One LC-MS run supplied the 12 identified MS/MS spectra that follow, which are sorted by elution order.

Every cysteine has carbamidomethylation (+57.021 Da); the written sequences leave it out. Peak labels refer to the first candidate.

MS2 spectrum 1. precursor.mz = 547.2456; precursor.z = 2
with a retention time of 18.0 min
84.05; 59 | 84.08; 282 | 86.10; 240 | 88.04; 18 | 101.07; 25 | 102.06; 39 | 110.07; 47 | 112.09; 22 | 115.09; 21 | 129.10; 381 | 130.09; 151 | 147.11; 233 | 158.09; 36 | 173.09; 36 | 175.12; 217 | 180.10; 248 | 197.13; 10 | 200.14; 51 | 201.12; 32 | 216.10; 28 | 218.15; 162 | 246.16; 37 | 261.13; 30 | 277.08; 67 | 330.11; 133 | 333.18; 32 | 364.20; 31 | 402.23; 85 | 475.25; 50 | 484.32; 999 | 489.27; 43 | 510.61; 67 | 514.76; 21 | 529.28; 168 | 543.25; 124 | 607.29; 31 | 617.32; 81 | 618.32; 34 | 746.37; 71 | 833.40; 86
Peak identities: 147.11 [y1 +K], 218.15 [y2 +A], 333.18 [y3 +D], 475.25 [y5 +AA], 617.32 [y7 +AA], 746.37 [y8 +E], 129.10 [y1-H2O], 130.09 [y1-NH3], 200.14 [y2-H2O], 201.12 [y2-NH3], 330.11 [b3-H2O], 102.06 [a1], 173.09 [a2], 84.05 [imm E-H2O], 84.08 [imm K-NH3], 88.04 [imm D]
Peptide matches:
- EAM(ox)EAAAADAK (0.99)
Protein: Stealth protein CR3 conserved region 3 domain-containing protein (LMXM_16_1050, E9AQR3); Taxon: Leishmania mexicana; Order not fixed by the main ion series: E1-M3

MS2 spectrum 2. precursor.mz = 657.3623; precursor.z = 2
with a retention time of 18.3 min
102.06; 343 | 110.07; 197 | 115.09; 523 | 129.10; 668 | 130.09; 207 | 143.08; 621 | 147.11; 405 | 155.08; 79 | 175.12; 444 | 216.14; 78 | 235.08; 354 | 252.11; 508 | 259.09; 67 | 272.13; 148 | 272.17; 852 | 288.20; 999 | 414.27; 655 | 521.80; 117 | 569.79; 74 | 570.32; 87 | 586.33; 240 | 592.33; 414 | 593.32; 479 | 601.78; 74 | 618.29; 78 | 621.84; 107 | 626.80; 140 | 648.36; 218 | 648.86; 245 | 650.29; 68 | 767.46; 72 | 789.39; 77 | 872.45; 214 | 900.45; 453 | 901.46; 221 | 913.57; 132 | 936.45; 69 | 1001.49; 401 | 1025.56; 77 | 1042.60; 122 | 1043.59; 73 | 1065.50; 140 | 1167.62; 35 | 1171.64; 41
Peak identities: 147.11 [y1 +K], 414.27 [y4 +PGL], 1042.60 [y9], 521.80 [y9++], 1171.64 [y10 +E], 586.33 [y10++], 621.84 [y11++ +A], 143.08 [b2 +AA], 272.13 [b3 +E], 900.45 [b8], 1167.62 [b11 +PGL], 129.10 [y1-H2O], 130.09 [y1-NH3], 1025.56 [y9-NH3], 115.09 [a2], 648.36 [p-H2O++], 648.86 [p-NH3++], 102.06 [imm E]
Peptide matches:
- AAEETNRKPGLK (0.99)
Protein: Uncharacterized protein (LMXM_36_5100, E9ATU4); Taxon: Leishmania mexicana; Order not fixed by the main ion series: E4-K8, P9-L11

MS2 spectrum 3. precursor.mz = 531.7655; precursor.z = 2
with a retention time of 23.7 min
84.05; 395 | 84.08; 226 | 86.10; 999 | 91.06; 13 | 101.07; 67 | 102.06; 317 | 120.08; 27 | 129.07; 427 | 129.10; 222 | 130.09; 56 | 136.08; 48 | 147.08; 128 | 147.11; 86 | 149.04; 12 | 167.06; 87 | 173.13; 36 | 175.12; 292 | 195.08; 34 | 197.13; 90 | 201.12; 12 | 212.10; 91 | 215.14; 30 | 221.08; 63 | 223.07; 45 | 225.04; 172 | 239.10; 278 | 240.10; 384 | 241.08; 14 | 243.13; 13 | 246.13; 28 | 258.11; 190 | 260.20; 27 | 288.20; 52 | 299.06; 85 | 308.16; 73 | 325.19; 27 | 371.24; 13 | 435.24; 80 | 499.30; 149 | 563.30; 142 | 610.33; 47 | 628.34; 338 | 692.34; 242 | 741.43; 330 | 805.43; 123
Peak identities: 175.12 [y1 +R], 288.20 [y2 +I], 435.24 [y3 +M(ox)], 563.30 [y4 +Q], 692.34 [y5 +E], 805.43 [y6 +I], 258.11 [b2 +EQ], 371.24 [y3-CH4SO], 499.30 [y4-CH4SO], 628.34 [y5-CH4SO], 741.43 [y6-CH4SO], 240.10 [b2-H2O], 241.08 [b2-NH3], 102.06 [a1], 215.14 [IE-CO internal], 243.13 [IE internal], 84.05 [imm E-H2O], 86.10 [imm L/I], 101.07 [imm Q]
Peptide matches:
- EQIEQM(ox)IR (0.99)
Order not fixed by the main ion series: E1-Q2

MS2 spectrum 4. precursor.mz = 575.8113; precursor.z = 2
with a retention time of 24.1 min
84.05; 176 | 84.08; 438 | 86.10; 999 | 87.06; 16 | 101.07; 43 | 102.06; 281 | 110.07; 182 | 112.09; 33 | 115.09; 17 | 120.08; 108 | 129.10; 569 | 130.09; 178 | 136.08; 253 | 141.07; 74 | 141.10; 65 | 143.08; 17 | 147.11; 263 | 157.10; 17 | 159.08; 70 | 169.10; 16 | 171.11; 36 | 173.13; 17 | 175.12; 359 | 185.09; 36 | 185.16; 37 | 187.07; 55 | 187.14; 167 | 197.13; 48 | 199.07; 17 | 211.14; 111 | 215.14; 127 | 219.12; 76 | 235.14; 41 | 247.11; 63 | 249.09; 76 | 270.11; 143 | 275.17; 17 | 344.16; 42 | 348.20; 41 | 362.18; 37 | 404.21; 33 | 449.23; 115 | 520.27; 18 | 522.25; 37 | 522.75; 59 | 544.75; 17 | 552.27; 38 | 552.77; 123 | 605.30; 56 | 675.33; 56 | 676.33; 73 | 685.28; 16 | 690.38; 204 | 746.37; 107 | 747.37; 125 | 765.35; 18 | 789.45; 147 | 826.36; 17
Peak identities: 147.11 [y1 +K], 449.23 [y5], 520.27 [y6 +A], 690.38 [y8 +IG], 789.45 [y9 +V], 215.14 [b2 +LT], 362.18 [b3 +M(ox)], 129.10 [y1-H2O], 130.09 [y1-NH3], 197.13 [b2-H2O], 344.16 [b3-H2O], 187.14 [a2], 84.08 [imm K-NH3], 86.10 [imm L/I]
Peptide matches:
- LTM(ox)VIGATGSGK (0.99)
Protein: ABC-thiol transporter (LMXM_23_0250, E9AW28); Taxon: Leishmania mexicana; Order not fixed by the main ion series: L1-T2, I5-G6, T8-G11

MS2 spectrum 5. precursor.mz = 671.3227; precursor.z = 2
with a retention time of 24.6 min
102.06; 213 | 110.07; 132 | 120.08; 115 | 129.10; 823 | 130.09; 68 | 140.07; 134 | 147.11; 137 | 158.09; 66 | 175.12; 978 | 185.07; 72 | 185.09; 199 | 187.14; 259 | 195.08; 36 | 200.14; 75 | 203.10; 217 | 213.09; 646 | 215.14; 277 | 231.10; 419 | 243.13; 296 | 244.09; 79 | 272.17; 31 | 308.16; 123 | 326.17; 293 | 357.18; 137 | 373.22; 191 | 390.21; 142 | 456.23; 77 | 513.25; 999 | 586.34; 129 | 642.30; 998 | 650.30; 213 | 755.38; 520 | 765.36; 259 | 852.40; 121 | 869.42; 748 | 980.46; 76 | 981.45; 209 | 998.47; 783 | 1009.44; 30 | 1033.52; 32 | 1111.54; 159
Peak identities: 175.12 [y1 +R], 456.23 [y4 +GSH], 513.25 [y5 +G], 642.30 [y6 +E], 755.38 [y7 +L], 869.42 [y8 +N], 998.47 [y9 +E], 1111.54 [y10 +I], 231.10 [b2 +ET], 158.09 [y1-NH3], 852.40 [y8-NH3], 980.46 [y9-H2O], 213.09 [b2-H2O], 326.17 [b3-H2O], 102.06 [a1], 203.10 [a2], 187.14 [TI-CO internal], 215.14 [TI internal], 243.13 [IE internal], 244.09 [EN internal], 357.18 [IEN internal], 110.07 [imm H]
Peptide matches:
- ETIENLEGGSHR (0.99)
Protein: Cation-transporting ATPase (LMXM_07_1050, E9ALC3); Taxon: Leishmania mexicana; Order not fixed by the main ion series: E1-T2, G9-H11

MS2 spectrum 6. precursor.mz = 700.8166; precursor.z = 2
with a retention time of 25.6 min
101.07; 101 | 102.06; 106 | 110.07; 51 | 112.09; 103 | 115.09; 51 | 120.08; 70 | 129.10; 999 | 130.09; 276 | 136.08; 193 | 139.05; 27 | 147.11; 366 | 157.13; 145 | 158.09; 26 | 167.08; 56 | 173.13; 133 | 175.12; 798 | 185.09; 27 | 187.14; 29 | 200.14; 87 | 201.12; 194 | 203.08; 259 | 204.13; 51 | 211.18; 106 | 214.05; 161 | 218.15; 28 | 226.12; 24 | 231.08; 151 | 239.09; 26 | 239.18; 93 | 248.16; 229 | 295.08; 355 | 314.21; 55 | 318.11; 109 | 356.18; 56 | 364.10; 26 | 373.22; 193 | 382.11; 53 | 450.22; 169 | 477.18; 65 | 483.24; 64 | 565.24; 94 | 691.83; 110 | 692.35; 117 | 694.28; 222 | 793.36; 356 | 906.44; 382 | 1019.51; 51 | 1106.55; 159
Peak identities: 147.11 [y1 +K], 248.16 [y2 +T], 450.22 [y4 +SD], 565.24 [y5 +D], 694.28 [y6 +E], 793.36 [y7 +V], 906.44 [y8 +I], 1019.51 [y9 +I], 1106.55 [y10 +S], 295.08 [b2 +M(ox)M(ox)], 382.11 [b3 +S], 129.10 [y1-H2O], 130.09 [y1-NH3], 231.08 [b2-CH4SO], 318.11 [b3-CH4SO], 364.10 [b3-H2O], 477.18 [b4-H2O], 314.21 [SII internal], 102.06 [imm E]
Peptide matches:
- M(ox)M(ox)SIIVEDSDTK (0.99)
Protein: Phospholipid-transporting ATPase (LMXM_13_1530, E9APH7); Taxon: Leishmania mexicana; Order not fixed by the main ion series: S9-D10

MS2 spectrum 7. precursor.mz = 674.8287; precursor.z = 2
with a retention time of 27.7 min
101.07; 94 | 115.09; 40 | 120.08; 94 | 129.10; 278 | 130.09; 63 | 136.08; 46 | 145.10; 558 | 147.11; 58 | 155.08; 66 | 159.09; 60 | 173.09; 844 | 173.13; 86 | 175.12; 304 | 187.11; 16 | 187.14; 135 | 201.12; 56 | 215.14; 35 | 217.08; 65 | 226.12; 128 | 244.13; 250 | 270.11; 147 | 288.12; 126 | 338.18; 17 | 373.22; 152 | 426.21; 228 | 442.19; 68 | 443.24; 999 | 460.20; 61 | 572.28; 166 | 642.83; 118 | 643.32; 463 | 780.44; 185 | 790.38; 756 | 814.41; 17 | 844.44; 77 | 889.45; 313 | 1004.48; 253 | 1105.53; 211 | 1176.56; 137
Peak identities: 175.12 [y1 +R], 443.24 [y4 +PGN], 572.28 [y5 +E], 643.32 [y6 +A], 790.38 [y7 +F], 889.45 [y8 +V], 1004.48 [y9 +D], 1105.53 [y10 +T], 1176.56 [y11 +A], 173.09 [b2 +TA], 244.13 [b3 +A], 460.20 [b5 +TD], 426.21 [y4-NH3], 155.08 [b2-H2O], 226.12 [b3-H2O], 442.19 [b5-H2O], 145.10 [a2], 217.08 [TD internal], 270.11 [ATD-H2O internal], 288.12 [ATD internal], 120.08 [imm F]
Peptide matches:
- TAATDVFAEPGNR (0.99)
Protein: Peptidase (LMXM_30_3090, E9B2A8); Taxon: Leishmania mexicana; Order not fixed by the main ion series: T1-A2, P10-N12

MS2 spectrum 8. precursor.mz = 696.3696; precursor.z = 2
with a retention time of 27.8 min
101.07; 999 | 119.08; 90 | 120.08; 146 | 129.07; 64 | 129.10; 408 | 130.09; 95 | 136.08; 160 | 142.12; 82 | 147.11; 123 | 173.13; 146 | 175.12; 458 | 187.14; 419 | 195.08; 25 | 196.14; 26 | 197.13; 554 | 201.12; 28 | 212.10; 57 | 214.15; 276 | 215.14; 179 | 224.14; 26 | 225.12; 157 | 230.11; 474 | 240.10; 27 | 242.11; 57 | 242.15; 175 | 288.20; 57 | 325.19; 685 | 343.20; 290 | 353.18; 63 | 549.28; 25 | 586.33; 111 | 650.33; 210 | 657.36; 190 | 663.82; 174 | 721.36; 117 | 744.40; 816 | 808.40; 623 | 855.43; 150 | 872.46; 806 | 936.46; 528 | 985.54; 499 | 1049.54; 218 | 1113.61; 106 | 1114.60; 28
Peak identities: 175.12 [y1 +R], 288.20 [y2 +L], 549.28 [y4 +NM(ox)], 650.33 [y5 +T], 721.36 [y6 +A], 808.40 [y7 +S], 936.46 [y8 +Q], 1049.54 [y9 +L], 215.14 [b2 +IT], 343.20 [b3 +Q], 586.33 [y5-CH4SO], 657.36 [y6-CH4SO], 744.40 [y7-CH4SO], 872.46 [y8-CH4SO], 985.54 [y9-CH4SO], 197.13 [b2-H2O], 325.19 [b3-H2O], 187.14 [a2], 101.07 [imm Q]
Peptide matches:
- ITQLQSATNM(ox)LR (0.99)
Protein: Intraflagellar transport protein 81 homolog (LMXM_33_0230, E9B4J1); Taxon: Leishmania mexicana; Order not fixed by the main ion series: I1-T2, N9-M10

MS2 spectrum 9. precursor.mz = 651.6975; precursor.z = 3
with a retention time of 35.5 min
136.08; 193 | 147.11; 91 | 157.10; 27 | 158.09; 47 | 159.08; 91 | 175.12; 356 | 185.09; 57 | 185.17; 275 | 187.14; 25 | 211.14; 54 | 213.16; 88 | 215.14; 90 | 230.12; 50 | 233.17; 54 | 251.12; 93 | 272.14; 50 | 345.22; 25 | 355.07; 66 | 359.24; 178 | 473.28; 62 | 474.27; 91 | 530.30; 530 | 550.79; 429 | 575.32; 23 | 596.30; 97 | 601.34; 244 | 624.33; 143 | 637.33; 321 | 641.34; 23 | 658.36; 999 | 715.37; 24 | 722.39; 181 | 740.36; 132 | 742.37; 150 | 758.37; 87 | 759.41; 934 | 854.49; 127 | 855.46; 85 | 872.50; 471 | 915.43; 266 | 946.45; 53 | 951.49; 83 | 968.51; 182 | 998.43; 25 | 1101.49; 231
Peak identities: 175.12 [y1 +R], 473.28 [y4 +ALN], 530.30 [y5 +G], 601.34 [y6 +A], 658.36 [y7 +G], 759.41 [y8 +T], 872.50 [y9 +L], 213.16 [b2 +VI], 758.37 [b7], 968.51 [b9 +PL], 158.09 [y1-NH3], 272.14 [y2-NH3], 641.34 [y7-NH3], 854.49 [y9-H2O], 740.36 [b7-H2O], 951.49 [b9-NH3], 185.17 [a2], 157.10 [SP-CO internal], 159.08 [TG internal], 185.09 [SP internal], 187.14 [LT-CO internal], 211.14 [PL internal], 215.14 [LT internal], 230.12 [QT internal]
Peptide matches:
- VIQTNDSPLILTGAGALNR (0.99)
Protein: Acetyl-CoA carboxylase (LMXM_30_2970, E9B297); Taxon: Leishmania mexicana; Order not fixed by the main ion series: V1-I2, Q3-S7, P8-L9, A16-N18

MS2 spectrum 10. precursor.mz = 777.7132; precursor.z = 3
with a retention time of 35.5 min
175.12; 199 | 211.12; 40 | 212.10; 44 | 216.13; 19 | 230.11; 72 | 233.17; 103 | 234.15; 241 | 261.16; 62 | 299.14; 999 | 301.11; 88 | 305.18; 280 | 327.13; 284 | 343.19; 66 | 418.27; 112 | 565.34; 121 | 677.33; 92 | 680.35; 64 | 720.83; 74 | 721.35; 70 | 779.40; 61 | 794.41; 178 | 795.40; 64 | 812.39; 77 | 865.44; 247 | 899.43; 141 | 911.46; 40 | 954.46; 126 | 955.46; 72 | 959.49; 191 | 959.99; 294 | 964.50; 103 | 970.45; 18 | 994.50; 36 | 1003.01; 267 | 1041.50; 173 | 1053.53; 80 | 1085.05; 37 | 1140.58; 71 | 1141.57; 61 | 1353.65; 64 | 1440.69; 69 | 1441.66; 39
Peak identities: 234.15 [y2 +SK], 305.18 [y3 +A], 418.27 [y4 +L], 565.34 [y5 +F], 680.35 [y6 +D], 794.41 [y7 +N], 865.44 [y8 +A], 964.50 [y9 +V], 959.49 [y18++], 1003.01 [y19++ +S], 327.13 [b2 +YY], 216.13 [y2-H2O], 795.40 [y15-H2O++], 994.50 [y19-NH3++], 299.14 [a2], 212.10 [PN internal], 233.17 [FL-CO internal], 261.16 [FL internal], 301.11 [AND internal], 959.99 [y18++ iso1]
Peptide matches:
- YYSPNVTREDAAVANDFLASK (0.99)
Protein: Dipeptidyl peptidase 3 (LMXM_05_0960, E9AKK2); Taxon: Leishmania mexicana; Order not fixed by the main ion series: P4-A12, S20-K21

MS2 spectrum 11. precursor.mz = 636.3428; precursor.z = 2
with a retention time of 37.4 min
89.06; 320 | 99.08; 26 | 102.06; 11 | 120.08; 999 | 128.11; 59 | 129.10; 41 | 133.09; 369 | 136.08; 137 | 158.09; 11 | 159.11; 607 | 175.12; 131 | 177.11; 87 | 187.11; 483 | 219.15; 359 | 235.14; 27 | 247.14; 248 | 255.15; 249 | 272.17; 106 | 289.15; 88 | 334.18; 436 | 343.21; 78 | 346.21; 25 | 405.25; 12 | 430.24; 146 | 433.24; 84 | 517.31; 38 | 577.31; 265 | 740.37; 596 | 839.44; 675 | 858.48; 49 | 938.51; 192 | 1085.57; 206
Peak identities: 175.12 [y1 +R], 272.17 [y2 +P], 343.21 [y3 +A], 430.24 [y4 +S], 577.31 [y5 +F], 289.15 [y5++], 740.37 [y6 +Y], 839.44 [y7 +V], 938.51 [y8 +V], 1085.57 [y9 +F], 187.11 [b2 +SV], 334.18 [b3 +F], 433.24 [b4 +V], 158.09 [y1-NH3], 255.15 [y2-NH3], 159.11 [a2], 405.25 [a4], 219.15 [VF-CO internal], 247.14 [VF internal], 346.21 [VFV internal], 120.08 [imm F], 136.08 [imm Y]
Peptide matches:
- SVFVVYFSAPR (0.99)
Protein: V-type proton ATPase subunit a (LMXM_23_1510, E9AWI3); Taxon: Leishmania mexicana; Order not fixed by the main ion series: S1-V2

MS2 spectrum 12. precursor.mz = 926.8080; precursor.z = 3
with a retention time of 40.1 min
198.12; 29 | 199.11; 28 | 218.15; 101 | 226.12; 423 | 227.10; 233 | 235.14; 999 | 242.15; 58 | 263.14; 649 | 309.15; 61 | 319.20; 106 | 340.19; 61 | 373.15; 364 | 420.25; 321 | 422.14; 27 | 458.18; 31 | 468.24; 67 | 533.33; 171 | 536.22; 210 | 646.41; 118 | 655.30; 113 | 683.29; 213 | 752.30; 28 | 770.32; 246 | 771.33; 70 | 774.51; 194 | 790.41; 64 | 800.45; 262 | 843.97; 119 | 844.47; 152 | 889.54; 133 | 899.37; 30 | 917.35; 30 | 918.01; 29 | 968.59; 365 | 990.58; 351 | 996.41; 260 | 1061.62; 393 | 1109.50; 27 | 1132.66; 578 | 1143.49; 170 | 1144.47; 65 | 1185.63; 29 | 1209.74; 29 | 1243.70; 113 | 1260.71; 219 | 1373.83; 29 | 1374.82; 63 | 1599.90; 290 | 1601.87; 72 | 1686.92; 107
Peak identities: 218.15 [y2 +AK], 319.20 [y3 +T], 420.25 [y4 +T], 533.33 [y5 +I], 646.41 [y6 +L], 774.51 [y7 +K], 889.54 [y8 +D], 990.58 [y9 +T], 1061.62 [y10 +A], 1132.66 [y11 +A], 1260.71 [y12 +Q], 1599.90 [y15 +PEL], 800.45 [y15++], 1686.92 [y16 +S], 843.97 [y16++], 790.41 [y21+++], 263.14 [b2 +YV], 1243.70 [y12-NH3], 235.14 [a2], 198.12 [PQ-CO internal], 199.11 [PE-CO internal], 226.12 [PQ internal], 227.10 [PE internal], 242.15 [LQ internal], 340.19 [PEL internal], 373.15 [PQM(ox) internal], 458.18 [M(ox)YF internal], 468.24 [PELQ internal], 536.22 [PQM(ox)Y internal], 683.29 [PQM(ox)YF internal], 770.32 [PQM(ox)YFS internal], 844.47 [y16++ iso1]
Peptide matches:
- YVFPQM(ox)YFSPELQAATDKLITTAK (0.99)
Protein: HpcH/HpaI aldolase/citrate lyase domain-containing protein (LMXM_25_2010, E9AXT3); Taxon: Leishmania mexicana; Order not fixed by the main ion series: Y1-V2, P4-F8, P10-L12, A23-K24

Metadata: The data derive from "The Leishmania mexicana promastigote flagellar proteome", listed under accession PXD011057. The sample was sourced from Leishmania mexicana MHOM/GT/2001/U1103. Calcium shock and shearing, sucrose gradient centrifugation, 1% octylglucoside soluble/insoluble split; SDS-PAGE lanes cut into eight gel slices, TCEP/iodoacetamide, PNGase F deglycosylation, trypsin digestion, C18 desalting; Ultimate 3000 RSLCnano coupled to Q Exactive Orbitrap. The sample: run type: fraction series; time: promastigote stage; material: deflagellated cell bodies; extract: detergent-soluble (1% octylglucoside supernatant); fraction: gel slice 3. The peptides come from proteins digested with trypsin. Spectra from Q Exactive.